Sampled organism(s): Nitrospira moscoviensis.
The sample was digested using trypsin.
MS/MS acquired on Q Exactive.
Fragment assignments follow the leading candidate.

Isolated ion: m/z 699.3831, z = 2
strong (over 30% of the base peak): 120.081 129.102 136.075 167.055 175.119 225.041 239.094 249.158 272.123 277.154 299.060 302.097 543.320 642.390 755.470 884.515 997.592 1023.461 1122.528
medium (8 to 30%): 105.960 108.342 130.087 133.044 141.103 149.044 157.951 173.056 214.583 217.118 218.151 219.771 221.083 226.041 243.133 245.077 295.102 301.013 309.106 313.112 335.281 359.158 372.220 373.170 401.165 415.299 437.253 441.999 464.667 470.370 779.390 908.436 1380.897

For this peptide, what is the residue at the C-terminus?
Threonine (T)

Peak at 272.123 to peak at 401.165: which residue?
Observed 129.042, residue mass 129.043, matched to glutamate (E).

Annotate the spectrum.
a2 at 129.102; y2 at 217.118; b3 at 272.123; int GDE at 302.097; a4 at 373.170; b4 at 401.165; y5 at 543.320; y6 at 642.390; y7 at 755.470; y8 at 884.515; y9 at 997.592

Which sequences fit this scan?
#1 VGDEIEIVGLRPT (almost certain, 99%)

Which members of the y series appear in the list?
y2, y5, y6, y7, y8 and y9.

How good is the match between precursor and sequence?
The error is -3.3 ppm, given a calculated m/z of 699.3854.

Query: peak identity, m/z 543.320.
The ion observed at m/z 543.320 is y5. It represents the last 5 residues (GLRPT), charge 1+.